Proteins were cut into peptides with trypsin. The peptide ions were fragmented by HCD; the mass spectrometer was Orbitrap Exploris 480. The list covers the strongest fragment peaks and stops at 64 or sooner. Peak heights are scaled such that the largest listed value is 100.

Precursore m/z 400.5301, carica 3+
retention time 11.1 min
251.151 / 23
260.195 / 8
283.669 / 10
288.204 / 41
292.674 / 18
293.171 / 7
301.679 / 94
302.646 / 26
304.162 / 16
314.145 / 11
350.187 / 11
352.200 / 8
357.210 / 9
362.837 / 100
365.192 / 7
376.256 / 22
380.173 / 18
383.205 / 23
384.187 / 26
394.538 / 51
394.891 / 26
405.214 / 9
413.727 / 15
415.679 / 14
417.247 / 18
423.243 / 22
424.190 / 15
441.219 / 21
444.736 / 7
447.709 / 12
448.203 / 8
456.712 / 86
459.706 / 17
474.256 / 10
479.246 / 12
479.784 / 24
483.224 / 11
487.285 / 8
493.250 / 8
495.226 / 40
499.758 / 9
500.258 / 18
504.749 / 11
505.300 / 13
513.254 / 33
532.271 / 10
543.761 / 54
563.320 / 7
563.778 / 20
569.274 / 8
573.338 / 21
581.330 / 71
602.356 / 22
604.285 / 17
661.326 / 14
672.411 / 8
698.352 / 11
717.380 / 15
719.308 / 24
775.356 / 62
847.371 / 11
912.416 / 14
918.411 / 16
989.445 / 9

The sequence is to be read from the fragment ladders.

Neutral precursor mass: 1198.568 Da, from m/z 400.5301 at charge 3+.

y ions, from the C-terminus, starting at water plus a proton (19.018):
y2 304.162: +285.144 = a mass that would fit E + R, or V + W
y3 441.219: +137.057 = H
y4 604.285: +163.066 = Y
y5 719.308: +115.023 = D
y6 847.371: +128.063 = Q
y7 918.411: +71.040 = A
y8 989.445: +71.034 = A
From the last y ion up to MH+: 210.13 = a mass that would fit L/I + P

That gives [210.13]AAQDYH[285.144]; these steps do not settle the rest.

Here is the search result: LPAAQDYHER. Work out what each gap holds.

210.13: LP, 210.137 by calculation
285.144: ER, 285.144 by calculation
Calculated mass 1198.573 Da; observed 1198.568 Da.

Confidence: high, 99%
Fragment assignments:
m/z 302.646: y4(2+)
m/z 304.162: y2
m/z 362.837: y9(3+)
m/z 415.679: y6-NH3(2+)
m/z 424.190: y6(2+)
m/z 441.219: y3
m/z 459.706: y7(2+)
m/z 495.226: y8(2+)
m/z 604.285: y4
m/z 719.308: y5
m/z 847.371: y6
m/z 918.411: y7
m/z 989.445: y8
Probably co-isolated: ATLHNEDELR, charge 3, m/z 399.87; its peaks: y2 288.204, y3 417.247, y4 532.271, y6 775.356, y7 912.416